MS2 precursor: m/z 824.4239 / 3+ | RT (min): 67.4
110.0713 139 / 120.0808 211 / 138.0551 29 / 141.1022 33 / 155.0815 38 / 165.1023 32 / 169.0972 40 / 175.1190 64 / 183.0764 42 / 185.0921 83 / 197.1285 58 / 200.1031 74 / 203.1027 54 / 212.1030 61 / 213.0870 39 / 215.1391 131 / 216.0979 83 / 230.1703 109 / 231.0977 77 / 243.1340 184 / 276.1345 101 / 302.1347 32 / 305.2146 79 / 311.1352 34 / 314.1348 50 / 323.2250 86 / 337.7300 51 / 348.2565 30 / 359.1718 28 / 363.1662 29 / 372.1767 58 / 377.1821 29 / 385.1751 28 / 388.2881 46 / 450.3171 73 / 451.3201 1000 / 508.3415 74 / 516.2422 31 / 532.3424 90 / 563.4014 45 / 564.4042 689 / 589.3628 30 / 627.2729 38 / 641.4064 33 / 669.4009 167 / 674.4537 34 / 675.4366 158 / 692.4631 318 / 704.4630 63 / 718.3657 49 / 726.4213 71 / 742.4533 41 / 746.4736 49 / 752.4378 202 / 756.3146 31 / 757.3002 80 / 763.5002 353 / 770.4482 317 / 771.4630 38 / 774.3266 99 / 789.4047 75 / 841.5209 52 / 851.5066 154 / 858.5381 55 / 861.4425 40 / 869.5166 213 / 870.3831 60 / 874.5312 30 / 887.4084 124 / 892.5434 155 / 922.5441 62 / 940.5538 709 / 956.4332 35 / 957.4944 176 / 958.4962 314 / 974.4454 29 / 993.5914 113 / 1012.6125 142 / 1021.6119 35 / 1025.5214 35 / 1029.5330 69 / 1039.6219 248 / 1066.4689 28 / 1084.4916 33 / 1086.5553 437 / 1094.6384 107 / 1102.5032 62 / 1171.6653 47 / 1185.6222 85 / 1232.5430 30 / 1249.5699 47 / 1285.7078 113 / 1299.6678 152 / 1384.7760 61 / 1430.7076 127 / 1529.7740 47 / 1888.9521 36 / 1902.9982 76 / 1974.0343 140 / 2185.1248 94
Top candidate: LEESSNNLSQFQTTEAQLK[TMTpro] (very high, 99%)
Modified residues: a TMTpro tag on K19 | Chemical formula: C99[13C]7H172N26[15N]2O39 | Calculated monoisotopic mass: 2470.2512 Da | Precursor mass error: -0.5 ppm | Intensity explained: 40% | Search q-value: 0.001 | Measured neutral mass: 2470.250 Da | Order not fixed by the main ion series: L1-E2, S4-N7
Ions assigned: 120.0808 [F immonium], 215.1391 [a2], 243.1340 [b2], 302.1347 [internal TEA], 305.2146 [intact tag], 359.1718 [internal FQT-H2O], 363.1662 [internal SQF], 372.1767 [b3], 377.1821 [internal FQT], 451.3201 [y1], 564.4042 [y2], 674.4537 [y3-H2O], 675.4366 [y3-NH3], 692.4631 [y3], 746.4736 [y4-NH3], 756.3146 [b7-H2O], 757.3002 [b7-NH3], 763.5002 [y4], 774.3266 [b7], 870.3831 [b8-NH3], 874.5312 [y5-H2O], 887.4084 [b8], 892.5434 [y5], 956.4332 [b9-H2O], 974.4454 [b9], 993.5914 [y6], 1084.4916 [b10-H2O], 1094.6384 [y7], 1102.5032 [b10], 1232.5430 [b11-NH3], 1249.5699 [b11]

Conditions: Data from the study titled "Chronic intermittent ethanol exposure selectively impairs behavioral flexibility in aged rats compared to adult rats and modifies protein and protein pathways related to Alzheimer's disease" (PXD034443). The sample comes from Rattus norvegicus. The sample: material: hippocampus; time: young adult (8 weeks old at start); tmt mix: ethanol gavage and water gavage rats; fraction: 12. The protease here was trypsin. Which instrument? Q Exactive HF.